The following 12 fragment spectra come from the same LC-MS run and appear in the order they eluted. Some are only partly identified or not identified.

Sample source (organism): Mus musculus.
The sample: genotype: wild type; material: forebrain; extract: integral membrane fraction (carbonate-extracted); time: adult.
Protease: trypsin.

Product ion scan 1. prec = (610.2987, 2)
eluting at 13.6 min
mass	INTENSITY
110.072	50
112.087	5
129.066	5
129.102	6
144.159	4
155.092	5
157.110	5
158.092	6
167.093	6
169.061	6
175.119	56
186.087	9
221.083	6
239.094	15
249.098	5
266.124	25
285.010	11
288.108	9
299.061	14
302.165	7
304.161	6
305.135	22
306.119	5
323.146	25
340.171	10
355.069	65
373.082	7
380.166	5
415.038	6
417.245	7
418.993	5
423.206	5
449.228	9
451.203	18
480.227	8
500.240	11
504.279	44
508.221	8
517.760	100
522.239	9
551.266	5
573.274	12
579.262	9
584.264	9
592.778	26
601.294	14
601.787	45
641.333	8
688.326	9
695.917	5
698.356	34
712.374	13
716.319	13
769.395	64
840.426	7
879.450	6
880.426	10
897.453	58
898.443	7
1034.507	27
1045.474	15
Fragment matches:
| m/z | ion |
|---|---|
| 175.119 | y1 +R |
| 304.161 | y2 +E |
| 417.245 | y3 +L |
| 504.279 | y4 +S |
| 698.356 | y5 +H(cam) |
| 769.395 | y6 +A |
| 897.453 | y7 +Q |
| 449.228 | y7²⁺ |
| 1034.507 | y8 +H |
| 517.760 | y8²⁺ |
| 186.087 | b2 +GQ |
| 323.146 | b3 +H |
| 451.203 | b4 +Q |
| 522.239 | b5 +A |
| 716.319 | b6 +H(cam) |
| 1045.474 | b9 +SLE |
| 157.110 | y1-H2O |
| 879.450 | y7-H2O |
| 880.426 | y7-NH3 |
| 573.274 | y9-NH3²⁺ |
| 169.061 | b2-NH3 |
| 305.135 | b3-H2O |
| 306.119 | b3-NH3 |
| 158.092 | a2 |
| 423.206 | a4 |
| 688.326 | a6 |
| 601.294 | precursor-H2O²⁺ |
| 601.787 | precursor-NH3²⁺ |
| 266.124 | internal QH |
| 110.072 | Imm-H |
| 112.087 | Imm-R-NH3 |
Putative IDs:
- GQHQAH(cam)SLER (medium)
Observed mass: 1218.583 Da

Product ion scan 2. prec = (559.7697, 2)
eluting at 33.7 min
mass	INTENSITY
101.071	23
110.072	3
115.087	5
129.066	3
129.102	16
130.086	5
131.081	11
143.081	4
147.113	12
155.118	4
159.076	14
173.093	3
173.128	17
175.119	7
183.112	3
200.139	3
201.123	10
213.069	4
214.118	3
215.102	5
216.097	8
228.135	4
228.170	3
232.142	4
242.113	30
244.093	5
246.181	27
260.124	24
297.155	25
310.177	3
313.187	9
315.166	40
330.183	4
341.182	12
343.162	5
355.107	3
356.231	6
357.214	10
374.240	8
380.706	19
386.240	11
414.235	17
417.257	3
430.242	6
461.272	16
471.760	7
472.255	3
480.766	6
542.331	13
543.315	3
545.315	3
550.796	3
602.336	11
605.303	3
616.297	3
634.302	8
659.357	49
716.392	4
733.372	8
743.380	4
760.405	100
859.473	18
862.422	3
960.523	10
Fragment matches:
| m/z | ion |
|---|---|
| 147.113 | y1 +K |
| 246.181 | y2 +V |
| 634.302 | y6 |
| 733.372 | y7 +V |
| 862.422 | y8 +E |
| 143.081 | b2 +AA |
| 129.102 | y1-H2O |
| 130.086 | y1-NH3 |
| 228.170 | y2-H2O |
| 414.235 | y4-H2O |
| 616.297 | y6-H2O |
| 115.087 | a2 |
Putative IDs:
- AANEVS(fo)SADVK (very low)
- AANEVSS(fo)ADVK (very low)
Localization is not certain.
Observed mass: 1117.525 Da

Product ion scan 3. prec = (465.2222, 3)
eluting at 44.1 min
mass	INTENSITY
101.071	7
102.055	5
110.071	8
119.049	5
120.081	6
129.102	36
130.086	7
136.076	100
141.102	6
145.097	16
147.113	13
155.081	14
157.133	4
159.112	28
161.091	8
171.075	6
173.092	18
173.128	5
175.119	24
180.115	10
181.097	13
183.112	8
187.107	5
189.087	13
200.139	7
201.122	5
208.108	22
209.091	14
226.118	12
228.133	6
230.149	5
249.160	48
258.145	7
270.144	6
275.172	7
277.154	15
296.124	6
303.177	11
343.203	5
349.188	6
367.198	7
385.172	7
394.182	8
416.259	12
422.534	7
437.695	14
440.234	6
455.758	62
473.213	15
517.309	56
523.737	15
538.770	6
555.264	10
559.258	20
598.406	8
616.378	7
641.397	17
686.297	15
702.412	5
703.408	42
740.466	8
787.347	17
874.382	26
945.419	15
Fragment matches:
| m/z | ion |
|---|---|
| 175.119 | y1 +R |
| 440.234 | y3 +H(cam)A |
| 555.264 | y4 +D |
| 686.297 | y5 +M |
| 787.347 | y6 +T |
| 394.182 | y6²⁺ |
| 874.382 | y7 +S |
| 437.695 | y7²⁺ |
| 945.419 | y8 +A |
| 473.213 | y8²⁺ |
| 523.737 | y9²⁺ +T |
| 559.258 | y10²⁺ +A |
| 277.154 | b2 +YL |
| 385.172 | y6-H2O²⁺ |
| 249.160 | a2 |
| 110.071 | Imm-H |
| 136.076 | Imm-Y |
Putative IDs:
- YLATASTMDH(cam)AR (low)
Observed mass: 1392.645 Da

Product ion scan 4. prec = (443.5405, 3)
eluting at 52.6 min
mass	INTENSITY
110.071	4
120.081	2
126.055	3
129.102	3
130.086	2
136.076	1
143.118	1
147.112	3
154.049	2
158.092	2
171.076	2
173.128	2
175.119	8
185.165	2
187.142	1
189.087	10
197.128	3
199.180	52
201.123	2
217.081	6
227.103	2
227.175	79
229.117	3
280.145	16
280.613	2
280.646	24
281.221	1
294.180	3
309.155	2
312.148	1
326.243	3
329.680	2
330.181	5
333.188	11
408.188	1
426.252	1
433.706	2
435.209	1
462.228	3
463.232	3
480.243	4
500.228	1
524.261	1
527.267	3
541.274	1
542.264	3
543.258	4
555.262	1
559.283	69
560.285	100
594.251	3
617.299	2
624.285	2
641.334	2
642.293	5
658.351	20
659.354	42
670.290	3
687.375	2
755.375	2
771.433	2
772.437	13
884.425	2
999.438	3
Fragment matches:
| m/z | ion |
|---|---|
| 175.119 | y1 +R |
| 527.267 | y4 +SQH |
| 642.293 | y5 +D |
| 755.375 | y6 +I |
| 884.425 | y7 +T(fo) |
| 999.438 | y8 +D |
| 500.228 | y8²⁺ |
| 217.081 | b2 +SE |
| 158.092 | y1-NH3 |
| 624.285 | y5-H2O |
| 433.706 | y7-H2O²⁺ |
| 189.087 | a2 |
| 110.071 | Imm-H |
Putative IDs:
- SELDT(fo)IDSQHR (low)
Observed mass: 1327.600 Da

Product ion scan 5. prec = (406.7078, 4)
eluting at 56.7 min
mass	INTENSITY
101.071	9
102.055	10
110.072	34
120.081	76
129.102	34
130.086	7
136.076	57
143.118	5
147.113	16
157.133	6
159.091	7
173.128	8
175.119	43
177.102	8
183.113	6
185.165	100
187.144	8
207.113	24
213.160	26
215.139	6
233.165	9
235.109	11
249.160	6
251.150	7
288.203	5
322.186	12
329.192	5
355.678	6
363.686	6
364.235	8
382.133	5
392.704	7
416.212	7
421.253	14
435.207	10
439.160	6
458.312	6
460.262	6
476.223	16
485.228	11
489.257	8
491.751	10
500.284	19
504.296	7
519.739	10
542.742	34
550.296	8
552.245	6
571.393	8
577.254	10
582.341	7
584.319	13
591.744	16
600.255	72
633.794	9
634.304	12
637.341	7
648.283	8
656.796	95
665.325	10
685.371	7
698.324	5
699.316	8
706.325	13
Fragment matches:
| m/z | ion |
|---|---|
| 175.119 | y1 +R |
| 460.262 | y3 +RE |
| 363.686 | y5²⁺ +HE |
| 485.228 | y7²⁺ +T(fo)N |
| 542.742 | y8²⁺ +D |
| 600.255 | y9²⁺ +D |
| 656.796 | y10²⁺ +L |
| 706.325 | y11²⁺ +V |
| 213.160 | b2 +VL |
| 476.223 | y7-H2O²⁺ |
| 591.744 | y9-NH3²⁺ |
| 648.283 | y10-NH3²⁺ |
| 185.165 | a2 |
| 102.055 | Imm-E |
| 110.072 | Imm-H |
Putative IDs:
- VLVLDDT(fo)NHERER (fairly high)
Modified residues: formylation on T7; Theoretical neutral mass: 1622.8012 Da; Intensity explained: 47%; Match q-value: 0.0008; Observed mass: 1622.802 Da

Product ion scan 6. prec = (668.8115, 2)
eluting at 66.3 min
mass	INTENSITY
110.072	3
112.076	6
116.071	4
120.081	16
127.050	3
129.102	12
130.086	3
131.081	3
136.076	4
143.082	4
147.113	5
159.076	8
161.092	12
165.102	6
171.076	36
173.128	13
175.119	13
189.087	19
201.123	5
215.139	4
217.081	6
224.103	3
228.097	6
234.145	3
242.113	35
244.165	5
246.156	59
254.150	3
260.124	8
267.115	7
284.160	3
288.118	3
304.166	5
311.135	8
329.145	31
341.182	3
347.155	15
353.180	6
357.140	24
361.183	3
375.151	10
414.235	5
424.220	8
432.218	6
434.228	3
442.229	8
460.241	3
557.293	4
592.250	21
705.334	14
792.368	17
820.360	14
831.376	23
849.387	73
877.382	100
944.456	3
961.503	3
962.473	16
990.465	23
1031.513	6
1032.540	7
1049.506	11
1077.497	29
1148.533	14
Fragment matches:
| m/z | ion |
|---|---|
| 175.119 | y1 +R |
| 246.156 | y2 +A |
| 361.183 | y3 +D |
| 432.218 | y4 +A |
| 592.250 | y5 +C(cam) |
| 705.334 | y6 +L |
| 820.360 | y7 +S(fo) |
| 877.382 | y8 +G |
| 990.465 | y9 +I |
| 1077.497 | y10 +S |
| 1148.533 | y11 +A |
| 189.087 | b2 +TS |
| 260.124 | b3 +A |
| 347.155 | b4 +S |
| 460.241 | b5 +I |
| 171.076 | b2-H2O |
| 242.113 | b3-H2O |
| 329.145 | b4-H2O |
| 442.229 | b5-H2O |
| 161.092 | a2 |
| 131.081 | internal SA-CO |
| 159.076 | internal SA |
| 173.128 | internal SI-CO |
| 201.123 | internal SI |
Putative IDs:
- TSASIGS(fo)LC(cam)ADAR (fairly high)
Modified residues: formylation on S7 and carbamidomethylation on C9; Theoretical neutral mass: 1335.6089 Da; Intensity explained: 59%; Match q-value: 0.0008; Observed mass: 1335.608 Da

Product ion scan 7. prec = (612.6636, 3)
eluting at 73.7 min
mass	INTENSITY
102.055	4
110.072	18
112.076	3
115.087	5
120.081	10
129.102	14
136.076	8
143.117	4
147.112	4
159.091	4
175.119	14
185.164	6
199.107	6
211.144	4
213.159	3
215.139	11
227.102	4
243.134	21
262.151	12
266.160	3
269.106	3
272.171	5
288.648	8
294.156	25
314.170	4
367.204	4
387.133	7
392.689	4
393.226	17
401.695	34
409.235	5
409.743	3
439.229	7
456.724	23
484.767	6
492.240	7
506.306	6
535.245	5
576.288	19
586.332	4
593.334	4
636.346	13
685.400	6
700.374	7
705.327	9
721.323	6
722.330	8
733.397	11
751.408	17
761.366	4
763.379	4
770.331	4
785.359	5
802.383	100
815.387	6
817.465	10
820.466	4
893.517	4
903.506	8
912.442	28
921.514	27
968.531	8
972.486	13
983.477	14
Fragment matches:
| m/z | ion |
|---|---|
| 175.119 | y1 +R |
| 439.229 | y3 +TY |
| 576.288 | y4 +H |
| 288.648 | y4²⁺ |
| 705.327 | y5 +E |
| 802.383 | y6 +P |
| 401.695 | y6²⁺ |
| 972.486 | y8 +GI |
| 294.156 | b2 +(fo)-KH |
| 393.226 | b3 +V |
| 506.306 | b4 +L |
| 593.334 | b5 +S |
| 751.408 | b7 +GT |
| 921.514 | b9 +LG |
| 785.359 | y6-NH3 |
| 392.689 | y6-H2O²⁺ |
| 733.397 | b7-H2O |
| 367.204 | b7-H2O²⁺ |
| 903.506 | b9-H2O |
| 129.102 | a1 |
| 266.160 | a2 |
| 893.517 | a9 |
| 185.164 | internal VL-CO |
| 199.107 | internal PE-CO |
| 211.144 | internal IP |
| 213.159 | internal VL |
| 215.139 | internal TL |
| 227.102 | internal PE |
| 102.055 | Imm-E |
| 110.072 | Imm-H |
| 136.076 | Imm-Y |
Putative IDs:
- (fo)-KHVLSGTLGIPEHTYR (low)
- K(fo)HVLSGTLGIPEHTYR (very low)
Localization is not certain.
Observed mass: 1834.969 Da

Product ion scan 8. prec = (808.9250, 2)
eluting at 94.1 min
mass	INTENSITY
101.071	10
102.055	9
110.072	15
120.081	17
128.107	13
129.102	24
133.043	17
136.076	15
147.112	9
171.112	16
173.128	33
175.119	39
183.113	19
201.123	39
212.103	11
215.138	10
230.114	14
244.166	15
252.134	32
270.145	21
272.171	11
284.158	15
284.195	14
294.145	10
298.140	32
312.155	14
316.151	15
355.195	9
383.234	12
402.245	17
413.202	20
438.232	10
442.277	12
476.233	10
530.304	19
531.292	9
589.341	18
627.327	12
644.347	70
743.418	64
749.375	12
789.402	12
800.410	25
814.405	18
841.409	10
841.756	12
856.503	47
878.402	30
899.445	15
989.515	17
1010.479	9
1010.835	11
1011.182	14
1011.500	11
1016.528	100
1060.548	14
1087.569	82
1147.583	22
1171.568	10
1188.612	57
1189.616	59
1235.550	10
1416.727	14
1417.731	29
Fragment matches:
| m/z | ion |
|---|---|
| 175.119 | y1 +R |
| 402.245 | y3 +NL |
| 530.304 | y4 +Q |
| 644.347 | y5 +N |
| 743.418 | y6 +V |
| 856.503 | y7 +L |
| 1016.528 | y8 +C(cam) |
| 1087.569 | y9 +A |
| 1188.612 | y10 +T |
| 1416.727 | y12 +S(fo)L |
| 201.123 | b2 +VT |
| 316.151 | b3 +S(fo) |
| 627.327 | y5-NH3 |
| 183.113 | b2-H2O |
| 298.140 | b3-H2O |
| 173.128 | a2 |
| 800.410 | precursor-NH3²⁺ |
| 215.138 | internal LT |
| 101.071 | Imm-Q |
| 133.043 | Imm-C(cam) |
| 1189.616 | y10+i |
Putative IDs:
- VTS(fo)LTAC(cam)LVNQNLR (fairly high)
Modified residues: formylation on S3 and carbamidomethylation on C7; Theoretical neutral mass: 1615.8352 Da; Intensity explained: 55%; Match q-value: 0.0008; Observed mass: 1615.835 Da

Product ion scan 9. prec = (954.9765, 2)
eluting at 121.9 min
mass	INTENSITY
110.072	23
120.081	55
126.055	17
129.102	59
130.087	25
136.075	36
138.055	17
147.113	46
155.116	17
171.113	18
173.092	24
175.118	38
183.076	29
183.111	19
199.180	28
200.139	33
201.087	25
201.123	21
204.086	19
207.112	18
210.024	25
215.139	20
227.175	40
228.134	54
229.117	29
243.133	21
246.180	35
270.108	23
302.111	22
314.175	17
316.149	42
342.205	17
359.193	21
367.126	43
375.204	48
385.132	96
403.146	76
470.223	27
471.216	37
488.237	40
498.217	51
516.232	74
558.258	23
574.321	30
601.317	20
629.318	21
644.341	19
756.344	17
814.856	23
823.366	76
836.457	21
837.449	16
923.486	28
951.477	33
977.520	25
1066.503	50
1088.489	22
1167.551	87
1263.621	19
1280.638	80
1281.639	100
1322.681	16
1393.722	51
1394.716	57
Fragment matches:
| m/z | ion |
|---|---|
| 147.113 | y1 +K |
| 246.180 | y2 +V |
| 836.457 | y7 |
| 951.477 | y8 +D |
| 1066.503 | y9 +D |
| 1167.551 | y10 +T |
| 1280.638 | y11 +L |
| 1393.722 | y12 +I |
| 201.087 | b2 +EA |
| 403.146 | b4 +SD |
| 516.232 | b5 +I |
| 629.318 | b6 +I |
| 129.102 | y1-H2O |
| 130.087 | y1-NH3 |
| 1263.621 | y11-NH3 |
| 183.076 | b2-H2O |
| 270.108 | b3-H2O |
| 385.132 | b4-H2O |
| 498.217 | b5-H2O |
| 173.092 | a2 |
| 488.237 | a5 |
| 601.317 | a6 |
| 199.180 | internal II-CO |
| 201.123 | internal DI-CO |
| 215.139 | internal LT |
| 227.175 | internal II |
| 229.117 | internal DI |
| 316.149 | internal SDI |
| 342.205 | internal DII |
| 120.081 | Imm-F |
| 1281.639 | y11+i |
| 1394.716 | y12+i |
Putative IDs:
- EASDIILTDDNFTS(fo)IVK (low)
- EASDIILTDDNFT(fo)SIVK (very low)
Localization is not certain.
Observed mass: 1907.938 Da

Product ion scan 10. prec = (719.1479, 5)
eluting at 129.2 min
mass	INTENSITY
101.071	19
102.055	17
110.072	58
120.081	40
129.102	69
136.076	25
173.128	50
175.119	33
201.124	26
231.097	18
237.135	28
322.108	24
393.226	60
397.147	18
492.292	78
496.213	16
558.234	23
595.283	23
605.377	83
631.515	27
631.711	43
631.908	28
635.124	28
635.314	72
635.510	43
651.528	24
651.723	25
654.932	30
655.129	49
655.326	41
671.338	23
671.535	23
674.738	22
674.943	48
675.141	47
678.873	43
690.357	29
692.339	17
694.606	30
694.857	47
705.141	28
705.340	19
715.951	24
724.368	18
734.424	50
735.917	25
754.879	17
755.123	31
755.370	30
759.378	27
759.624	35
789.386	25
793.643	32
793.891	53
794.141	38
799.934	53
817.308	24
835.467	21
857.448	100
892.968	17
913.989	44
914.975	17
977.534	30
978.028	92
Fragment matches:
| m/z | ion |
|---|---|
| 175.119 | y1 +R |
| 393.226 | y3 +FA |
| 492.292 | y4 +V |
| 605.377 | y5 +I |
| 734.424 | y6 +E |
| 835.467 | y7 +T |
| 678.873 | y11²⁺ |
| 799.934 | y13²⁺ +EI |
| 857.448 | y14²⁺ +D |
| 913.989 | y15²⁺ +L |
| 978.028 | y16²⁺ +Q |
| 724.368 | y18³⁺ +SE |
| 674.738 | y29⁵⁺ |
| 322.108 | b3 +AC(triox)V |
| 558.234 | b5 +VH |
| 817.308 | b8 +GSD |
| 397.147 | internal HGSD |
| 101.071 | Imm-Q |
| 102.055 | Imm-E |
| 110.072 | Imm-H |
| 120.081 | Imm-F |
| 674.943 | y29⁵⁺+i |
| 675.141 | y29⁵⁺+2i |
Putative IDs:
- AC(triox)VVHGSDLKDM(ox)TSEQLDEILRDHTEIVFAR (fairly high)
Modified residues: trioxidation on C2 and oxidation on M12; Theoretical neutral mass: 3590.6981 Da; Intensity explained: 44%; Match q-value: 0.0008; Observed mass: 3590.703 Da

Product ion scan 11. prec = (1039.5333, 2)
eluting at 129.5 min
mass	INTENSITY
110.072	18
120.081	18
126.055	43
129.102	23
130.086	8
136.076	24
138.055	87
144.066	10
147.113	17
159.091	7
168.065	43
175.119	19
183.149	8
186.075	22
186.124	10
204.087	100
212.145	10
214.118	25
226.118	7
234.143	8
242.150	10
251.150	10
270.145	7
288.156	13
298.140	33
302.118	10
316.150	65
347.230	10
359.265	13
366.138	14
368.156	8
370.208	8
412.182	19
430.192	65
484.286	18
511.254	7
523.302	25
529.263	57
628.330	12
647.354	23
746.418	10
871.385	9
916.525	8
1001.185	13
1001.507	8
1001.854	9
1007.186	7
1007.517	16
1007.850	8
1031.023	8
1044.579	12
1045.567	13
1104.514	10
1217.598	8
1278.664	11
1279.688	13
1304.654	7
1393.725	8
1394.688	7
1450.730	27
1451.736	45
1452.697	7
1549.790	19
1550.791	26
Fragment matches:
| m/z | ion |
|---|---|
| 147.113 | y1 +K |
| 234.143 | y2 +S |
| 347.230 | y3 +L |
| 484.286 | y4 +H |
| 647.354 | y5 +Y |
| 746.418 | y6 +V |
| 916.525 | y8 +GI |
| 1044.579 | y10 +GA |
| 1278.664 | y12 +SF |
| 1393.725 | y13 +D |
| 1450.730 | y14 +G |
| 1549.790 | y15 +V |
| 316.150 | b3 +(fo)-TSV |
| 430.192 | b4 +N |
| 529.263 | b5 +V |
| 628.330 | b6 +V |
| 129.102 | y1-H2O |
| 130.086 | y1-NH3 |
| 298.140 | b3-H2O |
| 412.182 | b4-H2O |
| 511.254 | b5-H2O |
| 288.156 | a3 |
| 1031.023 | precursor-NH3²⁺ |
| 186.124 | internal VN-CO |
| 214.118 | internal VN |
| 242.150 | internal AGI |
| 251.150 | internal HL |
| 370.208 | internal NVVG |
| 110.072 | Imm-H |
| 120.081 | Imm-F |
| 136.076 | Imm-Y |
| 1451.736 | y14+i |
| 1550.791 | y15+i |
Putative IDs:
- (fo)-TSVNVVGDSFGAGIVYHLSK (fairly high)
Modified residues: formylation on the N-terminus; Theoretical neutral mass: 2077.0480 Da; Intensity explained: 54%; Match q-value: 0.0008; Observed mass: 2077.052 Da

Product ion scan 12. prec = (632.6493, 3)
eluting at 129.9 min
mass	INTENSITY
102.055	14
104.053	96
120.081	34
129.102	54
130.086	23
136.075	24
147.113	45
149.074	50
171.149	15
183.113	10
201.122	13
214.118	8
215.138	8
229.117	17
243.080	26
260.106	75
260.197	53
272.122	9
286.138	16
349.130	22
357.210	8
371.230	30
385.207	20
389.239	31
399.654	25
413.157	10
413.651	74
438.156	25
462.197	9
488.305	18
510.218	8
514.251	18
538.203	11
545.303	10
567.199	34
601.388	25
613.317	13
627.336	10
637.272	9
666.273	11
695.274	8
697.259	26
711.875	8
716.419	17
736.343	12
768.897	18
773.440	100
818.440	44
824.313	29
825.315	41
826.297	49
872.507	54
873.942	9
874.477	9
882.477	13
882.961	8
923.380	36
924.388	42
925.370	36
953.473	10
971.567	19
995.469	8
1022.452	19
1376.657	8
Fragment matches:
| m/z | ion |
|---|---|
| 147.113 | y1 +K |
| 260.197 | y2 +I |
| 389.239 | y3 +E |
| 488.305 | y4 +V |
| 601.388 | y5 +L |
| 716.419 | y6 +D |
| 773.440 | y7 +G |
| 872.507 | y8 +V |
| 971.567 | y9 +V |
| 260.106 | b2 +MQ |
| 697.259 | b6 |
| 826.297 | b7 +E |
| 925.370 | b8 +V |
| 129.102 | y1-H2O |
| 130.086 | y1-NH3 |
| 371.230 | y3-H2O |
| 873.942 | y16-H2O²⁺ |
| 243.080 | b2-NH3 |
| 201.122 | internal EV-CO |
| 214.118 | internal VN |
| 229.117 | internal EV |
| 272.122 | internal VGD |
| 286.138 | internal GDL |
| 385.207 | internal VGDL |
| 438.156 | internal VNAE(al) |
| 102.055 | Imm-E |
| 104.053 | Imm-M |
Putative IDs:
- MQVNAEEVVVGDLVEIK with an aluminium ion in place of three protons (+23.958 Da) (unlocalised) (fairly high)
Observed mass: 1894.926 Da